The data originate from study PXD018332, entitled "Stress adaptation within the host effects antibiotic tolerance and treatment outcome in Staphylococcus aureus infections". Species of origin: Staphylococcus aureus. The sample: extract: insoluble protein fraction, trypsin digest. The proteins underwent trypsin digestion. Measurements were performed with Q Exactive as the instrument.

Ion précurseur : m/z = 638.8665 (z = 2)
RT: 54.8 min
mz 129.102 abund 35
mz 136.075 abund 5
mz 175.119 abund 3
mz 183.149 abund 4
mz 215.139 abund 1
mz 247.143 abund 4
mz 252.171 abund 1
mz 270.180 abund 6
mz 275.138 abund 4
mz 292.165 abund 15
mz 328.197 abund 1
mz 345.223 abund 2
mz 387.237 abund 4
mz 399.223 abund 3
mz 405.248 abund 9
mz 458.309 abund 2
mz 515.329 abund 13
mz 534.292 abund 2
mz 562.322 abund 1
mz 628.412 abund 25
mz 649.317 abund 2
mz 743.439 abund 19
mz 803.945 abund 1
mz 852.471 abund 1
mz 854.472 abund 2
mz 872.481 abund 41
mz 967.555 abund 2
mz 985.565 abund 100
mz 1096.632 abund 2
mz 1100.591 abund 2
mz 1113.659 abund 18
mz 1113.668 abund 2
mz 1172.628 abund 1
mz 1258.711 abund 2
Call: YKLEDLGLGLR
Assignment confidence: almost certain, 99%
Other possibilities: n/a
Molecular formula: C58H97N15O17; Theoretical neutral mass: 1275.7187 Da; Precursor error: -0.2 ppm; Backbone bonds with an ion: 9 of 10; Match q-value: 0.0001; Protein: DNA-directed RNA polymerase subunit alpha (rpoA, P66705); Precursor neutral mass: 1275.718 Da; Residues whose order the peaks leave open: G9-L10
Assignments: {"immonium Y": 136.075, "y1": 175.119, "b2-NH3": 275.138, "b2": 292.165, "y3-NH3": 328.197, "y3": 345.223, "b3-H2O": 387.237, "int. DLGL": 399.223, "b3": 405.248, "y4": 458.309, "y5": 515.329, "b4": 534.292, "y6": 628.412, "b5": 649.317, "y7": 743.439, "y8-H2O": 854.472, "y8": 872.481, "y9-H2O": 967.555, "y9": 985.565, "y10-NH3": 1096.632, "y10": 1113.659}